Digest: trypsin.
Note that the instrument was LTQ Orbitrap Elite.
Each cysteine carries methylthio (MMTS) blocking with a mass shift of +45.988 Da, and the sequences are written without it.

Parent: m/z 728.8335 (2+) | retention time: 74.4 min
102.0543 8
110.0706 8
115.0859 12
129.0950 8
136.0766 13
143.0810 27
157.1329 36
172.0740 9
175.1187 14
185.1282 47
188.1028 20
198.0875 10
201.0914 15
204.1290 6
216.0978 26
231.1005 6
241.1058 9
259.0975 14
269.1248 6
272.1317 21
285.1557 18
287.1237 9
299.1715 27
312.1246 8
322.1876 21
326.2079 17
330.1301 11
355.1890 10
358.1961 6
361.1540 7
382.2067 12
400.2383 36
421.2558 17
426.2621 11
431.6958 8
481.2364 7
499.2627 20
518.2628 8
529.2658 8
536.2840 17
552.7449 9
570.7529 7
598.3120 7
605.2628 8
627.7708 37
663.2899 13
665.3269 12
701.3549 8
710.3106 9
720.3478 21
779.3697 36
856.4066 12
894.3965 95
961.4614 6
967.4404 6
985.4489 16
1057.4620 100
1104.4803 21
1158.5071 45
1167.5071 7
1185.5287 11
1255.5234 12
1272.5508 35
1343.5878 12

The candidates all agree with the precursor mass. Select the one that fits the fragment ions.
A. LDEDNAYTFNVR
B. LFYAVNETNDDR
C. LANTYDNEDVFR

C, that is, LANTYDNEDVFR. How many b and y ions does each candidate match? 2 for A, 2 for B and 13 for C.

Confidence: probable, 90%
Assignments:
immonium E	102.0543
immonium Y	136.0766
a2+	157.1329
y1+	175.1187
b2+	185.1282
int(NT-CO)	188.1028
int(NT-H2O)	198.0875
int(NT)	216.0978
b3+	299.1715
y2+	322.1876
b4-H2O+	382.2067
y3+	421.2558
y4+	536.2840
y9-H2O++	570.7529
y10-H2O++	627.7708
y11-H2O++	663.2899
y5+	665.3269
y6+	779.3697
y7+	894.3965
y8+	1057.4620
y9+	1158.5071
y10-NH3+	1255.5234
y10+	1272.5508
y11+	1343.5878